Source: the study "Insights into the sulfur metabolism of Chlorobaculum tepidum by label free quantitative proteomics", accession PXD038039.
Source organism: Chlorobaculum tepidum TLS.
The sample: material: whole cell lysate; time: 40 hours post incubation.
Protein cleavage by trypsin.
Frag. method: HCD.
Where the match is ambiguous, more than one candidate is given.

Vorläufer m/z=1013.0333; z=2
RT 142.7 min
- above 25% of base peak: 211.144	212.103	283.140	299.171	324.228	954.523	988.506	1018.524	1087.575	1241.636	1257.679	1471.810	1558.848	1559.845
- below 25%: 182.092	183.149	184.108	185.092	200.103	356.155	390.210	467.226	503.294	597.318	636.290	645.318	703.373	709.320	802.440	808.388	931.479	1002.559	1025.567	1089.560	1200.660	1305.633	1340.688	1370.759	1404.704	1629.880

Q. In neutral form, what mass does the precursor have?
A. The neutral mass is 2024.052 Da, from (m/z − 1.00728) × 2.

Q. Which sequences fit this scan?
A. PSPNASTLGLVGEVAEINTR, probability 99%

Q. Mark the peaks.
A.
  184.11 internal-PN-CO
  185.09 b2
  212.10 internal-PN
  283.14 internal-PNA
  390.21 y3
  467.23 b5
  503.29 y4
  703.37 y6
  802.44 y7
  808.39 b9-NH3
  931.48 y8
  988.51 y9
  1087.58 y10
  1200.66 y11
  1257.68 y12
  1370.76 y13
  1471.81 y14
  1558.85 y15
  1559.85 y15 iso1
  1629.88 y16